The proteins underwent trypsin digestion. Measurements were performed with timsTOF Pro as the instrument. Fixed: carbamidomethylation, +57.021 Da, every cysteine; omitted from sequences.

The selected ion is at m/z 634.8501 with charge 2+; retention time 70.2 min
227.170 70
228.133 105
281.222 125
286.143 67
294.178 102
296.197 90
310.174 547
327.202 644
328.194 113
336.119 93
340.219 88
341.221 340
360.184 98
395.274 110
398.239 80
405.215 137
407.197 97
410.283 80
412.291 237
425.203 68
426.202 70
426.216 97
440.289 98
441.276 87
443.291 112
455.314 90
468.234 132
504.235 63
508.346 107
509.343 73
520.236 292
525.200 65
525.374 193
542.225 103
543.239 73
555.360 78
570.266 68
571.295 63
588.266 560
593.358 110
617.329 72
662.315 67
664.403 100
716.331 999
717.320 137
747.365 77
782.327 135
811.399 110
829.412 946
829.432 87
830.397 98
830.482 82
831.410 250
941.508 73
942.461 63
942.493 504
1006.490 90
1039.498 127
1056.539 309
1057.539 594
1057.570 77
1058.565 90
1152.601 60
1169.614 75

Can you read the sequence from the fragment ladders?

The precursor is at m/z 634.8501, its charge is 2+, and its neutral mass is 1267.686 Da.

We read the y series from the C-terminus, starting from water plus a proton (19.018):
y2 310.174: +291.156 = perhaps K + Y (order unknown)
y3 425.203: +115.029 = D
y4 588.266: +163.063 = Y
y(n) 716.331: +128.065 = perhaps Q, or A + G (order unknown)
y(n) 829.412: +113.081 = L/I
y(n) 942.493: +113.081 = L/I
y(n) 1056.539: +114.046 = N
y(n) 1169.614: +113.075 = L/I
Beyond the last y ion, up to the whole peptide (MH+): 99.08 = V

b series (read from the N-terminus; start 1.007, a proton):
b(n) 327.202: +326.195 = residues left unassigned
b(n) 440.289: +113.087 = L/I

Combined: VLNLL(128.065 Da)YD(291.156 Da). These steps give only the mass of each gap. I and L are not distinguished.

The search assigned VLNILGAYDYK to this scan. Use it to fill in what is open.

GA accounts for the 128.065 gap (calc. 128.059).
YK accounts for the 291.156 gap (calc. 291.158).
Calculated mass 1267.681 Da; observed 1267.686 Da.

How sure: 0.99
Fragment matches: 310.174 (y2 +YK) | 425.203 (y3 +D) | 588.266 (y4 +Y) | 716.331 (y6 +GA) | 829.412 (y7 +L) | 942.493 (y8 +I) | 1056.539 (y9 +N) | 1169.614 (y10 +L) | 327.202 (b3 +VLN) | 440.289 (b4 +I) | 407.197 (y3-H2O) | 570.266 (y4-H2O) | 811.399 (y7-H2O) | 1039.498 (y9-NH3) | 1152.601 (y10-NH3) | 593.358 (b6-NH3) | 664.403 (b7-NH3) | 941.508 (b9-H2O) | 412.291 (a4) | 228.133 (int. LN) | 341.221 (int. LNI) | 398.239 (int. NILG) | 405.215 (int. LGAY)